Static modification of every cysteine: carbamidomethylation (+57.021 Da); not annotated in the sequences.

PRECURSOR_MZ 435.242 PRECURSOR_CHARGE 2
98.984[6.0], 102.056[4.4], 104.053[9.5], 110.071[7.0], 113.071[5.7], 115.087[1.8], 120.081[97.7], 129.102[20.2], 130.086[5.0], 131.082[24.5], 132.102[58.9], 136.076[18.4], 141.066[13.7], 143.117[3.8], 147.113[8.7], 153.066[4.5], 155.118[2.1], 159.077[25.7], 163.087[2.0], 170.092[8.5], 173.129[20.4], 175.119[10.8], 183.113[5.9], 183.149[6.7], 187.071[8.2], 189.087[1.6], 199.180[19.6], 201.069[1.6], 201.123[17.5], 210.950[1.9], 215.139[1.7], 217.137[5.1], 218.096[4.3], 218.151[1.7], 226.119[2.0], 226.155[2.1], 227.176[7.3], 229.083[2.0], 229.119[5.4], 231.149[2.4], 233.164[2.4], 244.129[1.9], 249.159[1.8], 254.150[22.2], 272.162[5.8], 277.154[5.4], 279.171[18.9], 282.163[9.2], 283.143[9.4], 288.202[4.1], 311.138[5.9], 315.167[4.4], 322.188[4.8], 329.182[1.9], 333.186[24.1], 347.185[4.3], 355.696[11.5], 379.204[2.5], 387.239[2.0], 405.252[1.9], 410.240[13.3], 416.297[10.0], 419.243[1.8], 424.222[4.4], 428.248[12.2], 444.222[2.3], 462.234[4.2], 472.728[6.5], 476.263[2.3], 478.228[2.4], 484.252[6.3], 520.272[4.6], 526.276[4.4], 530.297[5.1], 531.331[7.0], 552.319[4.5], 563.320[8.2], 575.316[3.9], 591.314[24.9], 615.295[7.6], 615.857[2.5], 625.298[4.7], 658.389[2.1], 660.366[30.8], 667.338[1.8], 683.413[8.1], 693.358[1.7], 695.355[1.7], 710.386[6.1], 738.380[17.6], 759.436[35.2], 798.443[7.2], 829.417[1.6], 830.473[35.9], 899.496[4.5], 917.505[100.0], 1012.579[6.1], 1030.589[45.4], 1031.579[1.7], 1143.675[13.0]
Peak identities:
132.102	y_1 +L
279.171	y_2 +F
683.413	y_5 +KLY
798.443	y_6 +D
187.071	b_2 +AD
315.167	b_3 +K
428.248	b_4 +L
591.314	b_5 +Y
738.380	b_6 +F
424.222	y_3-18
410.240	b_4-18
159.077	a_2
563.320	a_5
710.386	a_6
405.252	int KLY
552.319	int KLYF
120.081	F immonium
136.076	Y immonium
Top hit: ADKLYFL (98%)
Modifications: none; Elemental formula: C43H64N8O11; Theoretical neutral mass: 868.4695 Da; Intensity explained: 32%; Bonds covered: 6 of 6; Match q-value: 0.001; Termini: one end was not made by the enzyme

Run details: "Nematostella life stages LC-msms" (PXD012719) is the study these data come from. The biological material was derived from Nematostella vectensis. The protein sample was treated with trypsin for digestion. The spectra were recorded on Q Exactive. Charge deconvolution was applied to those fragments whose charge was readable.